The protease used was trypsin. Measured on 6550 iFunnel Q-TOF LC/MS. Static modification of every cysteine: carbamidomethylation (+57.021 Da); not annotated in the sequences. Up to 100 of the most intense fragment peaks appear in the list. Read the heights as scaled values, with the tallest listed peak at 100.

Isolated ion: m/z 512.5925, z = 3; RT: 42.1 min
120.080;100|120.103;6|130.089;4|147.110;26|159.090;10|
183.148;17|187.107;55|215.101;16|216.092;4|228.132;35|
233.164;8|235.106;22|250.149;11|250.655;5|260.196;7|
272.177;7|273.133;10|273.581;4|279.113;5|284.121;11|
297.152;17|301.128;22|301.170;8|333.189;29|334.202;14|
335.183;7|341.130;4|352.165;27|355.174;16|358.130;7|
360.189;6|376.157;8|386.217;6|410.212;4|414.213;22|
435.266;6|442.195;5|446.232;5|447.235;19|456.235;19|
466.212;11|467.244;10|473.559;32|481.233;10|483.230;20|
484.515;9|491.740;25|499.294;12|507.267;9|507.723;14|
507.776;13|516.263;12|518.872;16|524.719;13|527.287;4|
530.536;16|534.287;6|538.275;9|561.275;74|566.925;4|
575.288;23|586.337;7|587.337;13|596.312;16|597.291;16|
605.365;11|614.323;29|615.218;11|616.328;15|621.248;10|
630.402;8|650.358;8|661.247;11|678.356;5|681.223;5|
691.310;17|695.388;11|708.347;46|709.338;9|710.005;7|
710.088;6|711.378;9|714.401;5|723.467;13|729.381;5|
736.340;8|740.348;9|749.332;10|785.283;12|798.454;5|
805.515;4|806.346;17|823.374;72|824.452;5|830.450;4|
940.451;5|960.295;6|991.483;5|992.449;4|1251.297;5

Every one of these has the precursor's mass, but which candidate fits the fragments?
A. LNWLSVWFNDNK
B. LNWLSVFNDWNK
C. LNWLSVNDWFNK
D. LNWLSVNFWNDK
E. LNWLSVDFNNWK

Option E.

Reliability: confident, 99%
Fragment annotation:
147.110 y1 +K
333.189 y2 +W
447.235 y3 +N
561.275 y4 +N
708.347 y5 +F
823.374 y6 +D
228.132 b2 +LN
414.213 b3 +W
614.323 b5 +LS
691.310 y5-NH3
806.346 y6-NH3
991.483 y8-H2O
992.449 y8-NH3
596.312 b5-H2O
695.388 b6-H2O
386.217 a3
376.157 internal FNN
120.080 imm(F)
159.090 imm(W)